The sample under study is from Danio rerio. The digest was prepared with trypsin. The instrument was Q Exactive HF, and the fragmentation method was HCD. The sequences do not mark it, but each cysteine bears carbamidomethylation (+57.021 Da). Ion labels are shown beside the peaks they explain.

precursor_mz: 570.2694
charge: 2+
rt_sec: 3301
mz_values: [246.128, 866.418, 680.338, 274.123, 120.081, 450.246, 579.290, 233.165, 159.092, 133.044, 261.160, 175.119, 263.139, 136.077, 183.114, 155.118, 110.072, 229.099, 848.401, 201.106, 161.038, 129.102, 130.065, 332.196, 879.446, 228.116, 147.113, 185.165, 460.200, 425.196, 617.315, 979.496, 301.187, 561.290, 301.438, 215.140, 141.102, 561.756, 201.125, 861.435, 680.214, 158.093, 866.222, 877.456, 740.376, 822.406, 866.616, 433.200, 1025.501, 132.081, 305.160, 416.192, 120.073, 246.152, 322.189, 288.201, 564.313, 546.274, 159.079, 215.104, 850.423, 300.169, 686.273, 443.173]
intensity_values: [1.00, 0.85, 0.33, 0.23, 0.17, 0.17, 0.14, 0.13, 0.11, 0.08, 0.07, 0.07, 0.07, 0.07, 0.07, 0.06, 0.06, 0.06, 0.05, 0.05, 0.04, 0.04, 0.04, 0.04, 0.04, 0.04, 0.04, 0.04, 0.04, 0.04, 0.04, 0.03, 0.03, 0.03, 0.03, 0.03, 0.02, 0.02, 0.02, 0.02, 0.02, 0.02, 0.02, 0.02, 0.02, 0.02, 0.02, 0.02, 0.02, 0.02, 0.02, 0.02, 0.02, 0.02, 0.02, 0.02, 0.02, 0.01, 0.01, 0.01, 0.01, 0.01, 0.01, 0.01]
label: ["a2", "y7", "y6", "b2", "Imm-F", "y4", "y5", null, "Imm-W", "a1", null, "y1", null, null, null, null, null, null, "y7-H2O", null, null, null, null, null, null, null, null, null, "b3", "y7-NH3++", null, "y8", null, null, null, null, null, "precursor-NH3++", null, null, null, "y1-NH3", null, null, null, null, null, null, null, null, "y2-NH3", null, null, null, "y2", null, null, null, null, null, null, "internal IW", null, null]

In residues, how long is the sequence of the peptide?
It contains 9 residues.

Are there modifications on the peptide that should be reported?
No.

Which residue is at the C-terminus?
R = arginine.

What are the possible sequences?
1) CIWTEGAFR - confident, 99%

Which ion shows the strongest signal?
The annotation at m/z 246.128 is a2, which stands for the first 2 residues (CI), charge 1+, minus CO.